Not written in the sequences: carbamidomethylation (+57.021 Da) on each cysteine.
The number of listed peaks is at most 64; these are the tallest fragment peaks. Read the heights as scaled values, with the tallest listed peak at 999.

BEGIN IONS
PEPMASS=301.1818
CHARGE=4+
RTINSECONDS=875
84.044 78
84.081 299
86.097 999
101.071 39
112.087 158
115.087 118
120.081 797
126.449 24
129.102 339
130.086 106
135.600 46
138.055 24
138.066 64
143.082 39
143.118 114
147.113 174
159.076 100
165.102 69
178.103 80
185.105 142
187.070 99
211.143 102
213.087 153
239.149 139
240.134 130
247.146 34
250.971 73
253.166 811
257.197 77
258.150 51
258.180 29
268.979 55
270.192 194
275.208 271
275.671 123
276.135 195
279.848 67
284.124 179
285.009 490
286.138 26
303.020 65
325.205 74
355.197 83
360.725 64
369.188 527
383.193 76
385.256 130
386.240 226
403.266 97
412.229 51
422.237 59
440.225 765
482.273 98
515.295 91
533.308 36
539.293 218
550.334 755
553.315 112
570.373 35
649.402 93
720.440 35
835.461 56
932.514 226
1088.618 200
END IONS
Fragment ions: imm. Q-NH3 = 84.044; imm. K-NH3 = 84.081; imm. L/I = 86.097; imm. Q = 101.071; imm. R-NH3 = 112.087; imm. F = 120.081; y1-H2O = 129.102; y1-NH3 = 130.086; b2++ = 135.600; y1 = 147.113; DA-CO internal = 159.076; DA internal = 187.070; PD internal = 213.087; VF internal = 247.146; b2-NH3 = 253.166; y2-H2O = 257.197; y2-NH3 = 258.180; b2 = 270.192; y2 = 275.208; y4++ = 275.671; FQ internal = 276.135; PDA internal = 284.124; DAV internal = 286.138; y5++ = 325.205; y6++ = 360.725; RPD internal = 369.188; PDAV internal = 383.193; y3-H2O = 385.256; y3-NH3 = 386.240; y3 = 403.266; RPDA internal = 440.225; b4 = 482.273; y4-NH3 = 533.308; y4 = 550.334; y5 = 649.402; y6 = 720.440; y7 = 835.461; y8 = 932.514; y9 = 1088.618
Ranking:
1. IRPDAVFQKK | 0.99
Modified residues: none
Elemental formula: C55H92N16O14
Monoisotopic mass: 1200.6979 Da
From protein: Folylpolyglutamate synthase (SMACR_01578, A0A8S9A3U6)
Protein positions: 298-307
Species: Sordaria macrospora
Residues whose order the peaks leave open: none

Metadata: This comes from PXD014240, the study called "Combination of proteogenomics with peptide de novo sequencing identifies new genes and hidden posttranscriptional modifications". Origin (species): Sordaria macrospora. Sample details: strain: R19027 (wild type); genotype: wild type; genome: PRJNA391581; material: mycelium; time: 7 days; medium: BMM liquid medium; method: trypsin digestion, pH 8. Proteins were subjected to digestion with trypsin.